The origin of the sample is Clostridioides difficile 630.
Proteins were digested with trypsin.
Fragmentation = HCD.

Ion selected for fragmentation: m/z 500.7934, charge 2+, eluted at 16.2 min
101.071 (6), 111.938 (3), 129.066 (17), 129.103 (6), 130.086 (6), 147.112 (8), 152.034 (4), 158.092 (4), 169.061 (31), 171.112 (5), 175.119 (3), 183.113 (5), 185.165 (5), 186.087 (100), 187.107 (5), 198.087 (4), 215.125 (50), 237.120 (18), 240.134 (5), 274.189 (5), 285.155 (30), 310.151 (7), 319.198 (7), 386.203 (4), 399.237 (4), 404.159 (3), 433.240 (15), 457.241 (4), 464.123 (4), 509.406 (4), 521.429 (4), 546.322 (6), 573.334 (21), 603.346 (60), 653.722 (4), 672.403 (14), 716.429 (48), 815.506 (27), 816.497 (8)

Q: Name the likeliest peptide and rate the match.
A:
  GQVIGINTAK: 0.99

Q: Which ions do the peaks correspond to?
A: imm Q 101.071, y1-H2O+ 129.103, y1-NH3+ 130.086, y1+ 147.112, a2+ 158.092, b2-NH3+ 169.061, internal IG 171.112, b2+ 186.087, b3+ 285.155, y3+ 319.198, internal GINT 386.203, y4+ 433.240, y5+ 546.322, y6+ 603.346, y7+ 716.429, y8+ 815.506

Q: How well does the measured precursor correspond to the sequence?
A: We calculate m/z 500.7929, so the error is +1.0 ppm.

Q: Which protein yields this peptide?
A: Serine protease, HrtA family (CD630_32840, Q180C8), residues 226 to 235.